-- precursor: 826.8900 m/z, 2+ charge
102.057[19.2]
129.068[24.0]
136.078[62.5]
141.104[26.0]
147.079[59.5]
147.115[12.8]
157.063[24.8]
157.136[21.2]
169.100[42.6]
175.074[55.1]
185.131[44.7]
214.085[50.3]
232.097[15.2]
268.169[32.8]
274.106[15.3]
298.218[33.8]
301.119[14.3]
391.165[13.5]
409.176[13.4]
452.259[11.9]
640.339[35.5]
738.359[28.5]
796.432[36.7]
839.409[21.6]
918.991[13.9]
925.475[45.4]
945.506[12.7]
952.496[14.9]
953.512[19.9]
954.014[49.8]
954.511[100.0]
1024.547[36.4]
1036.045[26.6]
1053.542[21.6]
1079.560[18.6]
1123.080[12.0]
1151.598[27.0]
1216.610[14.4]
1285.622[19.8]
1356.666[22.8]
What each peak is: 147.115 is y1, 738.359 is y6, 839.409 is y7, 952.496 is y8, 1053.542 is y9, 1216.610 is y10, 274.106 is b3, 102.057 is a1, 136.078 is Y immonium
Putative peptide: ESGYYTLTPAEMYK, 99%
PTMs: none; Chemical formula: C75H109N15O25S; Monoisotopic mass: 1651.7440 Da; Intensity explained: 18%; Cleavages seen: 7 of 13; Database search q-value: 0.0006; From protein: Polysaccharide deacetylase (CNY62_02980, A0A291BW83); Residues: 91-104; Organism: Brochothrix thermosphacta; Residues whose order the peaks leave open: E1-G3, P9-Y13
Probably mixed in: ALIANM(+15.99)VEGVSTGFTK/2 at m/z 827.44, with 185.131 is b2, 298.218 is b3, 452.259 is y4, 640.339 is y6, 796.432 is y8, 925.475 is y9, 1024.547 is y10, 1285.622 is y12, 1356.666 is y13

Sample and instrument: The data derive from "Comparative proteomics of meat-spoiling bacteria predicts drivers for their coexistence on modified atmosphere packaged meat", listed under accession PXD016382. Conditions of this sample: material: bacterial cells; medium: meat simulation medium; time: exponential growth phase. Enzyme used for proteolysis: trypsin. Measured on Q Exactive HF-X (HCD).